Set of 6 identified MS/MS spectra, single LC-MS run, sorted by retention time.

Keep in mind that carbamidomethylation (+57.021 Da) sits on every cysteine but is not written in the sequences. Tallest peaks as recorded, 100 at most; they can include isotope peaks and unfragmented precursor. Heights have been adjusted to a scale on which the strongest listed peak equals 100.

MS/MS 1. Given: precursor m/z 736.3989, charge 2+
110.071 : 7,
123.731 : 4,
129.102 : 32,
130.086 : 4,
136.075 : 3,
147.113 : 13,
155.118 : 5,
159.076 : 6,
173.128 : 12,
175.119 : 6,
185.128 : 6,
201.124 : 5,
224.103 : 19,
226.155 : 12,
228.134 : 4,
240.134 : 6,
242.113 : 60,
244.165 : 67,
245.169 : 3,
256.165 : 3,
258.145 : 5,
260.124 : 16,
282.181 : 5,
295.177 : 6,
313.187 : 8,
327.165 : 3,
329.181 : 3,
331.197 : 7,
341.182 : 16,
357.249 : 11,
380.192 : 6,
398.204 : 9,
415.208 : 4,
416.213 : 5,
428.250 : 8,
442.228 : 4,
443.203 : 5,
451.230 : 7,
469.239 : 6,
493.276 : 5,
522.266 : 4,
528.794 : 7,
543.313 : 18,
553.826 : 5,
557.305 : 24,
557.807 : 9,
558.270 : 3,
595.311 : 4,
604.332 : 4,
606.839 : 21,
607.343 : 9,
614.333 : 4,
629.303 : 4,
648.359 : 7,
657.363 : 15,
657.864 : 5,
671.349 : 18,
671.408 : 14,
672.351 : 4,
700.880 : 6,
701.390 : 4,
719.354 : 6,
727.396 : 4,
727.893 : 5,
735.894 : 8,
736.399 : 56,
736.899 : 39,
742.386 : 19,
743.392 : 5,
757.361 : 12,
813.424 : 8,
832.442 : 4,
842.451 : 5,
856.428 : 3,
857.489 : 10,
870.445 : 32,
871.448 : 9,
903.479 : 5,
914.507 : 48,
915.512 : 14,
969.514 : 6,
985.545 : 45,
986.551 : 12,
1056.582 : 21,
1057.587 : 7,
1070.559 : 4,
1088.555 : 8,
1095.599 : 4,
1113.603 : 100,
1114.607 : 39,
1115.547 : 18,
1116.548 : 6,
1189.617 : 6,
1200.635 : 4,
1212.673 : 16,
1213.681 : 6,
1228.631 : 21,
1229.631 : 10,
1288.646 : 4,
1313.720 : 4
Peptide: ASTVGAAGWKGELPK
Probability correct: 0.99
Other contenders: n/a
Modified residues: none; Cleavages seen: 13 of 14; Peptide ends: one end was not made by the enzyme
Labelled peaks: 1113.603 is y11, 244.165 is y2, 242.113 is b3-18, 736.399 is p(2+), 914.507 is y8, 985.545 is y9, 736.899 is p(2+) iso1, 1114.607 is y11 iso1, 129.102 is y1-18, 557.305 is y11(2+), 1056.582 is y10, 1228.631 is b13, 606.839 is y12(2+), 543.313 is y5, 1115.547 is b12, 341.182 is b4-18, 1212.673 is y12, 260.124 is b3, 657.363 is y13(2+), 671.408 is y6, 915.512 is y8 iso1, 147.113 is y1, 986.551 is y9 iso1, 226.155 is y2-18, 173.128 is internal TV-28, 357.249 is y3, 857.489 is y7, 1229.631 is b13 iso1, 557.807 is y11(2+) iso1, 607.343 is y12(2+) iso1, 398.204 is b5-18, 428.250 is internal KGEL, 1057.587 is y10 iso1, 648.359 is y13-18(2+), 528.794 is y10(2+), 159.076 is b2, 469.239 is b6-18, 1213.681 is y12 iso1, 240.134 is internal TVG-18, 700.880 is y14(2+), 1116.548 is b12 iso1, 657.864 is y13(2+) iso1, 258.145 is internal TVG, 493.276 is y9(2+), 727.893 is p-18(2+) iso1, 416.213 is b5, 201.124 is internal TV, 130.086 is y1-17, 1200.635 is a13, 727.396 is p-18(2+), 1095.599 is y11-18, 1313.720 is y13, 228.134 is internal VGA, 245.169 is y2 iso1, 329.181 is internal TVGA

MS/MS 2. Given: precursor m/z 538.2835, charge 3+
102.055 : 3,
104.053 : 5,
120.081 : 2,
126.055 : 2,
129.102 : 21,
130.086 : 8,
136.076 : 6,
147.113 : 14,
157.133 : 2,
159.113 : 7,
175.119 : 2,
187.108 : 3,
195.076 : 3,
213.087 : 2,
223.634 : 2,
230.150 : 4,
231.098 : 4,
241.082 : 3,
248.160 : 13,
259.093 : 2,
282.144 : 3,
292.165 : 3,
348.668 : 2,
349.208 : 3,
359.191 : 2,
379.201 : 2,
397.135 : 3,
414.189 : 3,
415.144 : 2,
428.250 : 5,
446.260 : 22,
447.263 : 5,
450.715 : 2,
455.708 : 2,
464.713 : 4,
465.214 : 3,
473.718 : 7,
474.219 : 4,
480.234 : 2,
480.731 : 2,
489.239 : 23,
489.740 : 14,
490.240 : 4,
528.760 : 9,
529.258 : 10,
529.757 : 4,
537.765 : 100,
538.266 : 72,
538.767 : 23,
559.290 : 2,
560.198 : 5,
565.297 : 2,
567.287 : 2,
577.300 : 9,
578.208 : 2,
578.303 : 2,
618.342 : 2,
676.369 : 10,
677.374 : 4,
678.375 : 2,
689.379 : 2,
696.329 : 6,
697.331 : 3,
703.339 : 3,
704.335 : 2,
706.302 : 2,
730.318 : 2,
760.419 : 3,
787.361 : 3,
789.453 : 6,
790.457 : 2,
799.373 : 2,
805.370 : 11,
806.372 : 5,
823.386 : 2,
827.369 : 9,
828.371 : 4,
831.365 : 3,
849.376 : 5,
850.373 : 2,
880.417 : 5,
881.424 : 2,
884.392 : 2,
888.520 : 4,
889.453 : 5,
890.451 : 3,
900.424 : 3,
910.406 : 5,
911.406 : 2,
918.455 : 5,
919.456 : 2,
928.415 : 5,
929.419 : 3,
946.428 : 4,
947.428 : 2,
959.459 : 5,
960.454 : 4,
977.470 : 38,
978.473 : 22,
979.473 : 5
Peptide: EESSYKVIVMPTTK with an M+1 precursor
Probability correct: 0.99
Other contenders: n/a
Modified residues: none; Cleavages seen: 9 of 13
Labelled peaks: 446.260 is y4, 129.102 is y1-18, 147.113 is y1, 248.160 is y2, 805.370 is b7-18, 676.369 is y6, 577.300 is y5, 130.086 is y1-17, 136.076 is immonium Y, 789.453 is y7, 447.263 is y4 iso1, 104.053 is immonium M, 918.455 is b8-18, 806.372 is b7-18 iso1, 428.250 is y4-18, 231.098 is a2, 677.374 is y6 iso1, 230.150 is y2-18, 888.520 is y8, 241.082 is b2-18, 102.055 is a1, 349.208 is y3, 578.303 is y5 iso1, 790.457 is y7 iso1, 578.208 is b5-18, 823.386 is b7, 919.456 is b8-18 iso1, 678.375 is y6 iso2, 415.144 is b4-18, 706.302 is b6-18, 259.093 is b2, 559.290 is y5-18, 223.634 is y4(2+)

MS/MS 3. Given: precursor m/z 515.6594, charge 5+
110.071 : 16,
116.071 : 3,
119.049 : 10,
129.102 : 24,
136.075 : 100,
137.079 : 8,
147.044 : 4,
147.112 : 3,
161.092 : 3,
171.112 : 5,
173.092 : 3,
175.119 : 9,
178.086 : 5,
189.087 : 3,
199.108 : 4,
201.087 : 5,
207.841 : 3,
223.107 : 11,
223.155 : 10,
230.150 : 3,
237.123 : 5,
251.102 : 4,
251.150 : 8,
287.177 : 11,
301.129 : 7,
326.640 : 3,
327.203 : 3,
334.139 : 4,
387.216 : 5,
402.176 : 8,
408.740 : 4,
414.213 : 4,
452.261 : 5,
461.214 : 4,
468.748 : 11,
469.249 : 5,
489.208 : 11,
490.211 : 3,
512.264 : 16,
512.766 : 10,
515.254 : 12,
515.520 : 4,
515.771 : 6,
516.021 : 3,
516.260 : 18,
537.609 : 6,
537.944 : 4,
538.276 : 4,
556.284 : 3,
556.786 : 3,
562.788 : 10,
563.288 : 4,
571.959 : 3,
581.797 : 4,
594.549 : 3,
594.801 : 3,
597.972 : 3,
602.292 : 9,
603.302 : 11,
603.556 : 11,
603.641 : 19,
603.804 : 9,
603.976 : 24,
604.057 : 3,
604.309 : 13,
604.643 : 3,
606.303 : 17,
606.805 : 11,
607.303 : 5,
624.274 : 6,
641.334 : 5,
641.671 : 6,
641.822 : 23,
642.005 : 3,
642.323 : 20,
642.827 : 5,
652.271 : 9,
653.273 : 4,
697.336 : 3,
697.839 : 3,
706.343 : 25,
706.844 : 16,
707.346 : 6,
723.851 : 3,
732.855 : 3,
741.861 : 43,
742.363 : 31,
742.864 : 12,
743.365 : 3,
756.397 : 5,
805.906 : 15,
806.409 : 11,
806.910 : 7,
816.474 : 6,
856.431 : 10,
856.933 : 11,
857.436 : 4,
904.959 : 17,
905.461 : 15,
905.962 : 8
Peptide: YSTYHIPTKAEASTSYAELRER with an M+1 precursor
Probability correct: 0.99
Other contenders: n/a
Modified residues: none; Cleavages seen: 15 of 21
Labelled peaks: 136.075 is immonium Y, 741.861 is y13(2+), 742.363 is y13(2+) iso1, 706.343 is y12(2+), 603.976 is y16(3+) iso1, 641.822 is y11(2+), 642.323 is y11(2+) iso1, 603.641 is y16(3+), 606.303 is y10(2+), 904.959 is y16(2+), 706.844 is y12(2+) iso1, 512.264 is y8(2+), 110.071 is immonium H, 905.461 is y16(2+) iso1, 805.906 is y14(2+), 604.309 is y16(3+) iso2, 742.864 is y13(2+) iso2, 806.409 is y14(2+) iso1, 223.107 is a2, 606.805 is y10(2+) iso1, 287.177 is y4(2+), 856.933 is y15(2+) iso1, 489.208 is internal STYH, 468.748 is y7(2+), 856.431 is y15(2+), 223.155 is internal HI-28, 512.766 is y8(2+) iso1, 562.788 is y9(2+), 175.119 is y1, 652.271 is b5, 905.962 is y16(2+) iso2, 402.176 is internal TYH, 137.079 is immonium Y iso1, 251.150 is internal HI, 806.910 is y14(2+) iso2, 301.129 is internal YH, 624.274 is a5, 707.346 is y12(2+) iso2, 537.609 is y14(3+), 641.671 is y17(3+) iso1, 171.112 is internal PT-28, 201.087 is internal AE, 387.216 is y6(2+), 756.397 is y6-17, 641.334 is y17(3+), 642.827 is y11(2+) iso2, 607.303 is y10(2+) iso2, 469.249 is y7(2+) iso1, 414.213 is internal YHI, 537.944 is y14(3+) iso1, 538.276 is y14(3+) iso2, 857.436 is y15(2+) iso2, 199.108 is internal PT, 251.102 is b2, 563.288 is y9(2+) iso1, 653.273 is b5 iso1, 334.139 is b3-18, 581.797 is b10(2+), 326.640 is b5(2+), 189.087 is internal ST, 327.203 is internal PTK, 642.005 is y17(3+) iso2, 697.336 is y12-18(2+), 732.855 is y13-18(2+), 604.643 is y16(3+) iso3, 161.092 is internal ST-28, 697.839 is y12-18(2+) iso1, 490.211 is internal STYH iso1, 230.150 is internal TK, 743.365 is y13(2+) iso3, 173.092 is internal AE-28

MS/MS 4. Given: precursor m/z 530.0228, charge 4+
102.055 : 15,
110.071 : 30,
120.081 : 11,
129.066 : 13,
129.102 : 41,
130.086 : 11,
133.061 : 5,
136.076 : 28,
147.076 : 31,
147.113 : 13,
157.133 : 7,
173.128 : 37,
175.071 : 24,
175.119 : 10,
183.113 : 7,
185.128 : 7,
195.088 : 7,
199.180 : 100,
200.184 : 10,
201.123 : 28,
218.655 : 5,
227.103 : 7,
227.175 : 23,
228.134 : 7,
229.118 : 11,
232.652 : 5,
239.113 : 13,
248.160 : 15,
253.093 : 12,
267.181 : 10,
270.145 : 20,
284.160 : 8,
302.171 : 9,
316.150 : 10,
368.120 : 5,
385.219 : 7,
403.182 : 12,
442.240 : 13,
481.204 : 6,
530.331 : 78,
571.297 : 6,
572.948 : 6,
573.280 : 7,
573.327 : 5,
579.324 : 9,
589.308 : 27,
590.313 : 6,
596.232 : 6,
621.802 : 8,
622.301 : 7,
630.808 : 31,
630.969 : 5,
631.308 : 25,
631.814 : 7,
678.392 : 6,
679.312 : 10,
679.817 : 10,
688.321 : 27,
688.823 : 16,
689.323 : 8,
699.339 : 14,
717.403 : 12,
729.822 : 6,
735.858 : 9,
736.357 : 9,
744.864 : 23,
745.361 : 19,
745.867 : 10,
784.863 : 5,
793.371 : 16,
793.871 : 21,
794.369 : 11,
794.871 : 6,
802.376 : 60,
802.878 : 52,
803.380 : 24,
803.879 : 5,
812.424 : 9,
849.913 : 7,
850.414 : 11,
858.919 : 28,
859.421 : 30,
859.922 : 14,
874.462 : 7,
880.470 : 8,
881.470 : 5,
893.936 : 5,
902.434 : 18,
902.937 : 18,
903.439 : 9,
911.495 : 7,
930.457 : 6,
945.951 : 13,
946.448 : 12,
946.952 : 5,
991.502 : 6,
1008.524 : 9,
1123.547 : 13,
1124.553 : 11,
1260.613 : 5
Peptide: LLSSLDIDHN[+0.9840]QYKFGHTK
Probability correct: 0.90
Other contenders: LLSSLDIDHNQ[+0.9840]YKFGHTK - 0.10
Positional isomers that this scan does not fully resolve.
Modified residues: deamidation on N10; Cleavages seen: 16 of 17
Labelled peaks, taking the likeliest candidate: 199.180 is a2, 802.376 is y13(2+), 802.878 is y13(2+) iso1, 129.102 is y1-18, 173.128 is internal LS-28, 630.808 is y10(2+), 147.076 is internal SS-28, 859.421 is y14(2+) iso1, 110.071 is immonium H, 858.919 is y14(2+), 136.076 is immonium Y, 201.123 is internal LS, 688.321 is y11(2+), 589.308 is y5, 631.308 is y10(2+) iso1, 175.071 is internal SS, 803.380 is y13(2+) iso2, 227.175 is b2, 744.864 is y12(2+), 793.871 is y13-17(2+), 745.361 is y12(2+) iso1, 902.937 is y15(2+) iso1, 902.434 is y15(2+), 793.371 is y13-18(2+), 688.823 is y11(2+) iso1, 248.160 is y2, 859.922 is y14(2+) iso2, 147.113 is y1, 1123.547 is y9, 442.240 is y4, 239.113 is internal HT, 945.951 is y16(2+), 403.182 is internal SSLD, 717.403 is y6, 253.093 is internal DH, 946.448 is y16(2+) iso1, 130.086 is y1-17, 1124.553 is y9 iso1, 850.414 is y14-17(2+), 120.081 is immonium F, 794.369 is y13-17(2+) iso1, 229.118 is internal LD, 200.184 is a2 iso1, 679.312 is y11-18(2+), 679.817 is y11-18(2+) iso1, 745.867 is y12(2+) iso2, 316.150 is internal SLD, 735.858 is y12-18(2+), 1008.524 is y8, 736.357 is y12-18(2+) iso1, 903.439 is y15(2+) iso2, 689.323 is y11(2+) iso2, 621.802 is y10-18(2+), 880.470 is y7, 195.088 is internal GH, 183.113 is internal LS-18, 573.280 is y14(3+) iso1, 631.814 is y10(2+) iso2, 385.219 is y3, 849.913 is y14-18(2+), 622.301 is y10-18(2+) iso1, 794.871 is y13-17(2+) iso2, 571.297 is y5-18, 590.313 is y5 iso1, 991.502 is y8-17, 572.948 is y14(3+), 481.204 is internal DIDH, 368.120 is internal DHN[+0.9840], 881.470 is y7 iso1, 1260.613 is y10, 946.952 is y16(2+) iso2, 803.879 is y13(2+) iso3, 630.969 is y16(3+)

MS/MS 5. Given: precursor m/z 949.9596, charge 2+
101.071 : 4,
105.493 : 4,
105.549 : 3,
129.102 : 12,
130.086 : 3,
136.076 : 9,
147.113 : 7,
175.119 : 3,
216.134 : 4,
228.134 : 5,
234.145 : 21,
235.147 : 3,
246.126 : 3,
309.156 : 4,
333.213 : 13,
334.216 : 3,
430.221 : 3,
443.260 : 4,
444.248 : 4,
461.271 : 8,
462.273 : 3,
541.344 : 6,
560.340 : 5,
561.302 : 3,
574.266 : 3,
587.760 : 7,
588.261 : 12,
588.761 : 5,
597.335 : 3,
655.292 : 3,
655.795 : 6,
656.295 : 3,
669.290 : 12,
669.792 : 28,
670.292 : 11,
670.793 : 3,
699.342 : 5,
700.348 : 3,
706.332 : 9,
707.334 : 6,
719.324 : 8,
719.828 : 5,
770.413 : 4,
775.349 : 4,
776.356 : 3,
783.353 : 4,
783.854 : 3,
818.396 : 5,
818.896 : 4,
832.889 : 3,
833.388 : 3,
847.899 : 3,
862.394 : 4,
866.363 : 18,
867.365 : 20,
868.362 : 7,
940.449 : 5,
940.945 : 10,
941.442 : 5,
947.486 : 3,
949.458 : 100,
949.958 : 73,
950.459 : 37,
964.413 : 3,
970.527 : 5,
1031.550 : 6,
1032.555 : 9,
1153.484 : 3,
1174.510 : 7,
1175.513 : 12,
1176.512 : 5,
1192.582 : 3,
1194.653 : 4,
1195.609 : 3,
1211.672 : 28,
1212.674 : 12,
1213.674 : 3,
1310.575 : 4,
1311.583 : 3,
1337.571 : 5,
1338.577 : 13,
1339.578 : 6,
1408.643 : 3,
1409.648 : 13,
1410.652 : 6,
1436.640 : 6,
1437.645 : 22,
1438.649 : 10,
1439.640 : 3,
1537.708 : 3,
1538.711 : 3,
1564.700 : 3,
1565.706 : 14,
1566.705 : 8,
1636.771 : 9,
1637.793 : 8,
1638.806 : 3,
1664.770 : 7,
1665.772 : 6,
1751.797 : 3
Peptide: CLRFECPPNYVQVSK with an M+2 precursor
Probability correct: 0.99
Other contenders: n/a
Modified residues: only the fixed ones; Cleavages seen: 9 of 14
Labelled peaks: 669.792 is b10(2+) iso1, 1437.645 is b11 iso1, 234.145 is y2, 867.365 is b6 iso1, 866.363 is b6, 1565.706 is b12 iso1, 1409.648 is a11 iso1, 1338.577 is b10 iso1, 333.213 is y3, 129.102 is y1-18, 669.290 is b10(2+), 1175.513 is b9 iso1, 588.261 is b9(2+) iso1, 670.292 is b10(2+) iso2, 1438.649 is b11 iso2, 940.945 is p-17(2+) iso1, 706.332 is b5, 1032.555 is y9 iso1, 136.076 is immonium Y, 1566.705 is b12 iso2, 461.271 is y4, 147.113 is y1, 868.362 is b6 iso2, 587.760 is b9(2+), 1174.510 is b9, 1339.578 is b10 iso2, 1031.550 is y9, 1436.640 is b11, 1410.652 is a11 iso2, 707.334 is b5 iso1, 940.449 is p-17(2+), 941.442 is p-17(2+) iso2, 588.761 is b9(2+) iso2, 1176.512 is b9 iso2, 1337.571 is b10, 560.340 is y5, 699.342 is internal PPNYVQ, 443.260 is y4-18, 444.248 is y4-17, 101.071 is immonium Q, 309.156 is internal PPN, 216.134 is y2-18, 462.273 is y4 iso1, 1408.643 is a11, 1439.640 is b11 iso3, 430.221 is b3, 235.147 is y2 iso1, 670.793 is b10(2+) iso3, 334.216 is y3 iso1, 1564.700 is b12, 130.086 is y1-17, 246.126 is a2, 700.348 is internal PPNYVQ iso1

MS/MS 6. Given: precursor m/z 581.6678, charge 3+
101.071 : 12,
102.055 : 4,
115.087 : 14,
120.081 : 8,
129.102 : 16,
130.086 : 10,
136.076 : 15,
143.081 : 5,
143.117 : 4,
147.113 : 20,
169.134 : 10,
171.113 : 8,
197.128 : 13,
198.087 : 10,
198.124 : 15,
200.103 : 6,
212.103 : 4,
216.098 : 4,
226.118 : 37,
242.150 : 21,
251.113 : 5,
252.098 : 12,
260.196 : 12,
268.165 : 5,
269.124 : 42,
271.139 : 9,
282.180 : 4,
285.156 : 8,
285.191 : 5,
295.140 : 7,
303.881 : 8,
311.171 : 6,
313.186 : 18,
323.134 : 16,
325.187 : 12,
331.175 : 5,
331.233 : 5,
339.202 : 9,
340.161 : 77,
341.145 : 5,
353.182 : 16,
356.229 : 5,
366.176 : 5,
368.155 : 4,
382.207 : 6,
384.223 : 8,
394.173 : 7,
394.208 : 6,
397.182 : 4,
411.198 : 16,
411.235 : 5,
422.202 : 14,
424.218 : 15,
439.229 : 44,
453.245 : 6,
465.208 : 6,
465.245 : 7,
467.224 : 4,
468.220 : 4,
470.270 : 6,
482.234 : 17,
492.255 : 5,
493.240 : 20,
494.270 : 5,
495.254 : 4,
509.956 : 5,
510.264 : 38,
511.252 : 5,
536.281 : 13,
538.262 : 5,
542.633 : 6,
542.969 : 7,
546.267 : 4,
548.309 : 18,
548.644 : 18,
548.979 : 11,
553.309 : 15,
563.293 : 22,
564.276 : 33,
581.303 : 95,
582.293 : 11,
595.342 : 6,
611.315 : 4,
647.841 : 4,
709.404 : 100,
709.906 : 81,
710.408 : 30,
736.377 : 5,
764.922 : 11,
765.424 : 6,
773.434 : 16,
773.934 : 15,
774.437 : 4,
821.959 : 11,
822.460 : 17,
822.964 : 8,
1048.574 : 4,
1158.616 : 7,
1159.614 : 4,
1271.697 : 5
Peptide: VPQPERLDLVYTALK with an M+1 precursor
Probability correct: 0.99
Other contenders: n/a
Modified residues: none; Cleavages seen: 8 of 14
Labelled peaks: 709.404 is y12(2+), 709.906 is y12(2+) iso1, 710.408 is y12(2+) iso2, 147.113 is y1, 548.644 is y14(3+) iso1, 548.309 is y14(3+), 822.460 is y14(2+) iso1, 129.102 is y1-18, 773.434 is y13(2+), 773.934 is y13(2+) iso1, 136.076 is immonium Y, 197.128 is b2, 101.071 is immonium Q, 325.187 is b3, 260.196 is y2, 821.959 is y14(2+), 548.979 is y14(3+) iso2, 764.922 is y13-17(2+), 130.086 is y1-17, 169.134 is a2, 822.964 is y14(2+) iso2, 765.424 is y13-17(2+) iso1, 595.342 is y5, 331.233 is y3, 102.055 is immonium E, 611.315 is internal PERLD, 1048.574 is b9, 774.437 is y13(2+) iso2

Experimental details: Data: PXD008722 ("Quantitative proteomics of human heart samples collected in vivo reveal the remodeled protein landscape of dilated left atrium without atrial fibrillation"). The sample is from Homo sapiens. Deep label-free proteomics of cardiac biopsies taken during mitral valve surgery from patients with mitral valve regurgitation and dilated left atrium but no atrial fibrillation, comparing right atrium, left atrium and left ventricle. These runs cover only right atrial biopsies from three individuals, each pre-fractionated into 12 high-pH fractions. Recorded for this sample: material: right atrium biopsy; clinical group: mitral valve regurgitation; fraction: 2. Peptides were generated by digestion with trypsin. Acquisition details: instrument Q Exactive, fragmentation HCD.